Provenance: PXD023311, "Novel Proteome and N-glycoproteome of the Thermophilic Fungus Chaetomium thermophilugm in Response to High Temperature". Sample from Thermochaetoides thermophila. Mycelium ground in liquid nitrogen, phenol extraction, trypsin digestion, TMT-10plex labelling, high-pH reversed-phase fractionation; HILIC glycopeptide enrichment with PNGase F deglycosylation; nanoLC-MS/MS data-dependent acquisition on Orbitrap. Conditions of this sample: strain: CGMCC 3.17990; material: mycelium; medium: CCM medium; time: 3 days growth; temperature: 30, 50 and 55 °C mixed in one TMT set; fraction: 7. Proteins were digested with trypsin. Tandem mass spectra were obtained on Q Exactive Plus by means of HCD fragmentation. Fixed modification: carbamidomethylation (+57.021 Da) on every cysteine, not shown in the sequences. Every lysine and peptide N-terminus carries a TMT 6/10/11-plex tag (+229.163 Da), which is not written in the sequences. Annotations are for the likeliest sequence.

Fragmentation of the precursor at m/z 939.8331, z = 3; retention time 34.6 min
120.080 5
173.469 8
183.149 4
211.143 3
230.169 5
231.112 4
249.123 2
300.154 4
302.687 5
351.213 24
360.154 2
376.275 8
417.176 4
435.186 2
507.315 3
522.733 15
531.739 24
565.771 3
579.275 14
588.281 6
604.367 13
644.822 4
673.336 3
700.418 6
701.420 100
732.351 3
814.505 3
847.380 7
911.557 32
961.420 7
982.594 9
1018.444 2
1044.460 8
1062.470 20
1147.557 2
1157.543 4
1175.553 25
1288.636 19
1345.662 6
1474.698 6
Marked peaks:
* 376.275 = y_1 +K
* 507.315 = y_2 +M
* 604.367 = y_3 +P
* 302.687 = y_3++
* 701.420 = y_4 +P
* 351.213 = y_4++
* 814.505 = y_5 +I
* 911.557 = y_6 +P
* 982.594 = y_7 +A
* 732.351 = b_4
* 847.380 = b_5 +D
* 961.420 = b_6 +N
* 1062.470 = b_7 +T
* 1175.553 = b_8 +L
* 1288.636 = b_9 +L
* 1345.662 = b_10 +G
* 1474.698 = b_11 +E
* 1044.460 = b_7-H2O
* 1157.543 = b_8-H2O
* 1147.557 = a_8
* 183.149 = internal PI-CO
* 211.143 = internal PI
* 231.112 = internal FT-H2O
* 249.123 = internal FT
* 300.154 = internal LGE
* 435.186 = internal GEFT
* 120.080 = imm(F)
* 230.169 = whole tag
Top candidate: VNCEDNTLLGEFTLAPIPPMK
Estimated confidence: almost certain
Modifications: only the fixed ones
Theoretical neutral mass: 2816.4858 Da
Bond coverage: 15 of 20
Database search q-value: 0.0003
Protein match: Ribosome-associated molecular chaperone SSB1 (SSB1, G0SCU5)
Taxon: Chaetomium thermophilum